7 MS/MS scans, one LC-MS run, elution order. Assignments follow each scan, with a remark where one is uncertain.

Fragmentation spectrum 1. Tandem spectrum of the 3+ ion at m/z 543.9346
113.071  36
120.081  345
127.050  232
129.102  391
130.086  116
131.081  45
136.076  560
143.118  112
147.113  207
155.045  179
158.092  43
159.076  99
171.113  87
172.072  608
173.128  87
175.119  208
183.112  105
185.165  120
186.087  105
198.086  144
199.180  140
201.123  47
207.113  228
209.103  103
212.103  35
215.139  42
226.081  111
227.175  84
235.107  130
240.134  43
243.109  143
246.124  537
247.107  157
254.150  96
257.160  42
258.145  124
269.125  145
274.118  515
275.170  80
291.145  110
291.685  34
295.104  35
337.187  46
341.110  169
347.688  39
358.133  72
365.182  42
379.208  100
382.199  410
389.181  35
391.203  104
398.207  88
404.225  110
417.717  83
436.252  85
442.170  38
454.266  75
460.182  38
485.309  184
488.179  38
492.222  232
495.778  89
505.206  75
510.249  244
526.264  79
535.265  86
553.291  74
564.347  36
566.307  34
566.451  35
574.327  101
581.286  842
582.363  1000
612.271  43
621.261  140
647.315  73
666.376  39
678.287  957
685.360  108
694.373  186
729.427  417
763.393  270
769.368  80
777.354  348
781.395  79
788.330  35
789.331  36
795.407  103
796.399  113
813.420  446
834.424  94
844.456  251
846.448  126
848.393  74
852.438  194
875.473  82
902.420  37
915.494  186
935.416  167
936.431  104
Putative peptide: HAGLMAISAVGEGC(+57.02)QK selected as M+1 (near certain, 99%)
Formula: C67H113N21O22S2 | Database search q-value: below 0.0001 | Source protein: Importin-5 (NEMVEDRAFT_v1g235624, A7SKV7) | Protein's organism: Nematostella vectensis
Peak identities: 147.113 -> y1 | 275.170 -> y2 | 492.222 -> y4 | 621.261 -> y5 | 678.287 -> y6 | 777.354 -> y7 | 389.181 -> y7²⁺ | 848.393 -> y8 | 935.416 -> y9 | 209.103 -> b2 | 379.208 -> b4 | 510.249 -> b5 | 581.286 -> b6 | 291.145 -> b6²⁺ | 694.373 -> b7 | 347.688 -> b7²⁺ | 781.395 -> b8 | 391.203 -> b8²⁺ | 852.438 -> b9 | 129.102 -> y1-H2O | 130.086 -> y1-NH3 | 257.160 -> y2-H2O | 258.145 -> y2-NH3 | 763.393 -> b8-H2O | 382.199 -> b8-H2O²⁺ | 834.424 -> b9-H2O | 417.717 -> b9-H2O²⁺ | 553.291 -> a6 | 666.376 -> a7

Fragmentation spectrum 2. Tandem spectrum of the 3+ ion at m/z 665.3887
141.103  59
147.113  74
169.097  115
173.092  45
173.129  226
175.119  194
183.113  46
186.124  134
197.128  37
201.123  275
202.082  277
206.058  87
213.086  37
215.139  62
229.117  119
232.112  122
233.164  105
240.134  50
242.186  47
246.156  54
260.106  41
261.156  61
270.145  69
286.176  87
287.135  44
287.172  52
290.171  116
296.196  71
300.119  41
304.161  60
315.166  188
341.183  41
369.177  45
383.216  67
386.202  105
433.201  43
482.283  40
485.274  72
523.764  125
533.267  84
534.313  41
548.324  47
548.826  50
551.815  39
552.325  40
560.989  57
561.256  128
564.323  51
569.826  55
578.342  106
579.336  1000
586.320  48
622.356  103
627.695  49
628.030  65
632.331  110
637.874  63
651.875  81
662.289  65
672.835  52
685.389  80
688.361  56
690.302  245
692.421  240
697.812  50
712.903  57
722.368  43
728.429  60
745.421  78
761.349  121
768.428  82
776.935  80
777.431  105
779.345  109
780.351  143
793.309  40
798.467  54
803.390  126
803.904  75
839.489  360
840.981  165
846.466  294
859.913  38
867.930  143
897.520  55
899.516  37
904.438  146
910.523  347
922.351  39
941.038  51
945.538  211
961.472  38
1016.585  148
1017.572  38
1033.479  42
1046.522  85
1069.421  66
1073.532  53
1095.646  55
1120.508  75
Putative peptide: ISIKQNITK(+58.01)AFLPVHAR (likely, 75%); alternatively anything else (long shot, 25%)
Peak identities: 175.119 -> y1 | 246.156 -> y2 | 383.216 -> y3 | 482.283 -> y4 | 579.336 -> y5 | 290.171 -> y5²⁺ | 692.421 -> y6 | 839.489 -> y7 | 910.523 -> y8 | 712.903 -> y12²⁺ | 776.935 -> y13²⁺ | 840.981 -> y14²⁺ | 560.989 -> y14³⁺ | 897.520 -> y15²⁺ | 941.038 -> y16²⁺ | 627.695 -> y16³⁺ | 201.123 -> b2 | 578.342 -> b10²⁺ | 651.875 -> b11²⁺ | 768.428 -> y13-NH3²⁺ | 183.113 -> b2-H2O | 296.196 -> b3-H2O | 534.313 -> b9-NH3²⁺ | 569.826 -> b10-NH3²⁺ | 173.129 -> a2 | 628.030 -> y16³⁺ M+1 | 777.431 -> y13²⁺ M+1

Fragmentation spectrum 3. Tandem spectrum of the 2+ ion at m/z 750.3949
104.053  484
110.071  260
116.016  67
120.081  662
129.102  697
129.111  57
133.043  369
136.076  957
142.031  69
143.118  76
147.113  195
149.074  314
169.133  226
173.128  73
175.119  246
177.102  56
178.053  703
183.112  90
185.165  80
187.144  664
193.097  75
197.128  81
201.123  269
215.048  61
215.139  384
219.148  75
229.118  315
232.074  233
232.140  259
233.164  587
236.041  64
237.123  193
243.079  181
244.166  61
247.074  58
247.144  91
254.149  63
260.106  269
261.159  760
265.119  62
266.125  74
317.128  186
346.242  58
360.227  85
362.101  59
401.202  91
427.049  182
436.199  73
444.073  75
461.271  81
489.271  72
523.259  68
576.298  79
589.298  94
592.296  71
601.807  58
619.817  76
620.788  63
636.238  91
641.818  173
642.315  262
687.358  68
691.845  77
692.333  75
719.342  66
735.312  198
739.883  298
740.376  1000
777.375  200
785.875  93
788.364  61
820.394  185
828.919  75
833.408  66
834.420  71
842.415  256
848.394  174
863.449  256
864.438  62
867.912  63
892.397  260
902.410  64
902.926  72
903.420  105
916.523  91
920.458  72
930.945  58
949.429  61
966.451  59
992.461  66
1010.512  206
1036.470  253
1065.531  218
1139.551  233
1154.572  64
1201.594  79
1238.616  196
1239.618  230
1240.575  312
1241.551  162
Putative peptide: IFVEFSSIDDAKK selected as M+1 (near certain, 99%)
Formula: C69H107N15O22 | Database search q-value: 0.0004 | Source protein: Splicing factor U2AF subunit (NEMVEDRAFT_v1g228171, A7RJT7) | Protein's organism: Nematostella vectensis
Peak identities: 147.113 -> y1 | 346.242 -> y3 | 461.271 -> y4 | 576.298 -> y5 | 863.449 -> y8 | 1010.512 -> y9 | 1139.551 -> y10 | 1238.616 -> y11 | 619.817 -> y11²⁺ | 261.159 -> b2 | 360.227 -> b3 | 489.271 -> b4 | 129.102 -> y1-H2O | 233.164 -> a2 | 120.081 -> F immonium | 1239.618 -> y11 M+1

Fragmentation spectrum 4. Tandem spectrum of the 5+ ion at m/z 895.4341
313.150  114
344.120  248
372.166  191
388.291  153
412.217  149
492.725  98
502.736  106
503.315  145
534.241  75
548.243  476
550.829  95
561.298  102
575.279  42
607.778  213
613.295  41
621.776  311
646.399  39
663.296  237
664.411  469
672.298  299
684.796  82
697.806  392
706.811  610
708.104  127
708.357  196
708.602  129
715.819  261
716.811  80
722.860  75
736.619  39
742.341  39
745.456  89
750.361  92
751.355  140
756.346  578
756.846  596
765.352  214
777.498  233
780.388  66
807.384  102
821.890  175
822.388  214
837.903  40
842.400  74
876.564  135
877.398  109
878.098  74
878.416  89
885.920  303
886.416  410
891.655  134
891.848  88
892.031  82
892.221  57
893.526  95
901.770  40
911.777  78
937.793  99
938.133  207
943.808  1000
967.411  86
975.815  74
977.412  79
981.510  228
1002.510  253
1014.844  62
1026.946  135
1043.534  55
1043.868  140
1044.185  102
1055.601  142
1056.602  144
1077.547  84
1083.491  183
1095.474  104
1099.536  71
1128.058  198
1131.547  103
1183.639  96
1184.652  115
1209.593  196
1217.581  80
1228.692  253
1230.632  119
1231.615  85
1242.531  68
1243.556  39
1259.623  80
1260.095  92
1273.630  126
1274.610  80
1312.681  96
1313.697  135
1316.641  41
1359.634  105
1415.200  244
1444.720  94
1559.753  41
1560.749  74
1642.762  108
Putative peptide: AYHIQHGC(+57.02)QFTSVIPTN(+0.98)VYGPHDNYNLEDSHVIPGLIHK selected as M+1 (likely, 65%); alternatively AYHIQHGC(+57.02)QFTSVIPTNVYGPHDNYNLEDSHVIPGLIHK selected as M+2 (long shot, 20%)
The extra dalton could be deamidation or an isotope peak.
Source protein: GDP-L-fucose synthase (NEMVEDRAFT_v1g124032, A7SMS4) | Protein's organism: Nematostella vectensis
Peak identities, assuming the first: 664.411 -> y6 | 777.498 -> y7 | 876.564 -> y8 | 550.829 -> y10²⁺ | 1099.536 -> y19²⁺ | 1128.058 -> y20²⁺ | 1209.593 -> y21²⁺ | 1316.641 -> y23²⁺ | 878.098 -> y23³⁺ | 911.777 -> y24³⁺ | 1014.844 -> y27³⁺ | 1043.868 -> y28³⁺ | 1077.547 -> y29³⁺ | 372.166 -> b3 | 750.361 -> b6 | 807.384 -> b7 | 967.411 -> b8 | 1095.474 -> b9 | 548.243 -> b9²⁺ | 1242.531 -> b10 | 621.776 -> b10²⁺ | 672.298 -> b11²⁺ | 715.819 -> b12²⁺ | 765.352 -> b13²⁺ | 1642.762 -> b14 | 821.890 -> b14²⁺ | 663.296 -> b11-H2O²⁺ | 706.811 -> b12-H2O²⁺ | 756.346 -> b13-H2O²⁺ | 756.846 -> b13-NH3²⁺ | 822.388 -> b14²⁺ M+1

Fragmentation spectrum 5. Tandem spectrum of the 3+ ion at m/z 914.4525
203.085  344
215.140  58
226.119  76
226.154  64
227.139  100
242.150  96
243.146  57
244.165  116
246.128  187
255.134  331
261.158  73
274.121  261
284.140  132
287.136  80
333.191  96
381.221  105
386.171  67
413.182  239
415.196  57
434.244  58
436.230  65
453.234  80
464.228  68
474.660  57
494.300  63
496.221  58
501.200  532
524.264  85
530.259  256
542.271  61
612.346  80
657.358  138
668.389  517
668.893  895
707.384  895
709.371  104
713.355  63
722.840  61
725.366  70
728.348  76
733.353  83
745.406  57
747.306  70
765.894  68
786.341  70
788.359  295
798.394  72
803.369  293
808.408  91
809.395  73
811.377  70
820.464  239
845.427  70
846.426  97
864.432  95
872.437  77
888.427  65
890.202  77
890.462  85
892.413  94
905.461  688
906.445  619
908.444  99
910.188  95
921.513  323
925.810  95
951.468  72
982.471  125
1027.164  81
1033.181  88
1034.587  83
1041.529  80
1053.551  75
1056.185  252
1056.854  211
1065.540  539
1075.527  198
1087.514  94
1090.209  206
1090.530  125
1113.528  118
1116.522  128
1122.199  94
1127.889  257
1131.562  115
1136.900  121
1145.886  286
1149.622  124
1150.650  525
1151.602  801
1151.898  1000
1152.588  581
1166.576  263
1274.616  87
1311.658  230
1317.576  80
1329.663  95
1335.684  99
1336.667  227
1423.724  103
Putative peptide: C(+57.02)IKENSAPWETSWDLTLPQTHPK selected as M+3 (very likely, 90%)
Formula: C122H184N32O38S | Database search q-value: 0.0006 | Source protein: Phosphoglucomutase-2 (NEMVEDRAFT_v1g163252, A7RVP4) | Protein's organism: Nematostella vectensis
Peak identities: 244.165 -> y2 | 381.221 -> y3 | 707.384 -> y6 | 820.464 -> y7 | 921.513 -> y8 | 1034.587 -> y9 | 1149.622 -> y10 | 274.121 -> b2 | 803.369 -> b7 | 226.154 -> y2-H2O | 227.139 -> y2-NH3 | 786.341 -> b7-NH3 | 246.128 -> a2

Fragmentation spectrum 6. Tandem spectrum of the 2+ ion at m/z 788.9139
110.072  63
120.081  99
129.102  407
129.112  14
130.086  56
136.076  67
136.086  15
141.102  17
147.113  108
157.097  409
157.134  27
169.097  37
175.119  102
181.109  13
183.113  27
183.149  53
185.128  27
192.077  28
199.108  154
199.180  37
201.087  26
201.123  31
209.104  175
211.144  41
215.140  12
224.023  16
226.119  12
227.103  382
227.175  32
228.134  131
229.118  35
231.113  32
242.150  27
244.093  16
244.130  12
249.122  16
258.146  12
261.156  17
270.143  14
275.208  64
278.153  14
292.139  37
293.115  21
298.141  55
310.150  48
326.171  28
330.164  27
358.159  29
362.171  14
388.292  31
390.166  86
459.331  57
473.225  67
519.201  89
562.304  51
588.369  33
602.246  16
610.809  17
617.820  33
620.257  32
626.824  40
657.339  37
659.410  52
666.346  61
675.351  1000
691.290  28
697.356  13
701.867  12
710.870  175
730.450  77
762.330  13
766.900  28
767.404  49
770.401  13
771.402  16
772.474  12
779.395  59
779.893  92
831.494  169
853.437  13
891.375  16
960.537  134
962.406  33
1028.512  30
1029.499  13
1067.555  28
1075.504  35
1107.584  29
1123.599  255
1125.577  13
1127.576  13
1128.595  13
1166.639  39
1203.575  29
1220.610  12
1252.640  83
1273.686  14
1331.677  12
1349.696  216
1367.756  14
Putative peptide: (+43.01)-LAPEYETAAEALKK (very likely, 85%); alternatively anything else (long shot, 15%)
Formula: C70H113N17O24 | Error: -0.8 ppm | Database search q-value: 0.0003 | Source protein: Protein disulfide-isomerase (NEMVEDRAFT_v1g218982, A7SXD7) | Protein's organism: Nematostella vectensis
Peak identities: 147.113 -> y1 | 275.208 -> y2 | 388.292 -> y3 | 459.331 -> y4 | 588.369 -> y5 | 659.410 -> y6 | 730.450 -> y7 | 831.494 -> y8 | 960.537 -> y9 | 1123.599 -> y10 | 562.304 -> y10²⁺ | 1252.640 -> y11 | 626.824 -> y11²⁺ | 1349.696 -> y12 | 675.351 -> y12²⁺ | 710.870 -> y13²⁺ | 157.097 -> b1 | 228.134 -> b2 | 130.086 -> y1-NH3 | 617.820 -> y11-H2O²⁺ | 1331.677 -> y12-H2O | 666.346 -> y12-H2O²⁺ | 701.867 -> y13-H2O²⁺ | 129.102 -> a1 | 141.102 -> AP-CO internal | 157.134 -> AL-CO internal | 169.097 -> AP internal | 185.128 -> AL internal | 199.108 -> PE-CO internal | 201.087 -> AE internal | 226.119 -> TAA-H2O internal | 227.103 -> PE internal | 244.130 -> TAA internal | 293.115 -> EY internal | 298.141 -> APE internal | 390.166 -> PEY internal | 620.257 -> PEYET internal | 691.290 -> PEYETA internal | 136.076 -> Y immonium

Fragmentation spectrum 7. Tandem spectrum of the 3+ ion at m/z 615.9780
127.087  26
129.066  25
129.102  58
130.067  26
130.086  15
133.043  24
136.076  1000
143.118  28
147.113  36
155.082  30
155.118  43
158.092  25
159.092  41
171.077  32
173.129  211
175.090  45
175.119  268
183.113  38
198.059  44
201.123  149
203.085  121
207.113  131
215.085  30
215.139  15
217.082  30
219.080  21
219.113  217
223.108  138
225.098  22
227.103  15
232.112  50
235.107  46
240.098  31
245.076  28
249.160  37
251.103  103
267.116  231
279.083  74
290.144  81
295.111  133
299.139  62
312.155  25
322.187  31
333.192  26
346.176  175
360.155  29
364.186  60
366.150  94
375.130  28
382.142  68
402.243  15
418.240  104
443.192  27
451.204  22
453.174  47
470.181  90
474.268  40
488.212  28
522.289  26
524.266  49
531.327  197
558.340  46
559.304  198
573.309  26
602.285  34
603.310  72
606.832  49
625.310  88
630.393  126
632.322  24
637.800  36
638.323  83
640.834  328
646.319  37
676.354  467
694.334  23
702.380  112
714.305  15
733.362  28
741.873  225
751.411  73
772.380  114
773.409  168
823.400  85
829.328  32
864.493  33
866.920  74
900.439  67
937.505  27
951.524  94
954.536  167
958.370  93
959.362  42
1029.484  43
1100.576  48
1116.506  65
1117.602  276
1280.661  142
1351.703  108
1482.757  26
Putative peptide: LSYMAYYN(-17.03)NLVLKDR (long shot, 35%); alternatively LSYMAYYNN(-17.03)LVLKDR (long shot, 35%); alternatively anything else (long shot, 30%)
Localization is not certain.
Peak identities, assuming the first: 175.119 -> y1 | 290.144 -> y2 | 418.240 -> y3 | 531.327 -> y4 | 630.393 -> y5 | 954.536 -> y8 | 1117.602 -> y9 | 559.304 -> y9²⁺ | 1280.661 -> y10 | 640.834 -> y10²⁺ | 1351.703 -> y11 | 676.354 -> y11²⁺ | 741.873 -> y12²⁺ | 823.400 -> y13²⁺ | 866.920 -> y14²⁺ | 201.123 -> b2 | 364.186 -> b3 | 158.092 -> y1-NH3 | 937.505 -> y8-NH3 | 1100.576 -> y9-NH3 | 632.322 -> y10-NH3²⁺ | 733.362 -> y12-NH3²⁺ | 183.113 -> b2-H2O | 346.176 -> b3-H2O | 173.129 -> a2 | 175.090 -> MA-CO internal | 203.085 -> MA internal | 207.113 -> AY-CO internal | 223.108 -> SY-CO internal | 235.107 -> AY internal | 251.103 -> SY internal | 267.116 -> YM-CO internal | 295.111 -> YM internal | 366.150 -> YMA internal | 375.130 -> YN(-17.03)N internal | 382.142 -> SYM internal | 488.212 -> YN(-17.03)NL internal | 136.076 -> Y immonium

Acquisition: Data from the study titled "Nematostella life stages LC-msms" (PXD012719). The biological source of the sample is Nematostella vectensis. Digestion: trypsin. The instrument in this experiment was Q Exactive; ions were fragmented by HCD.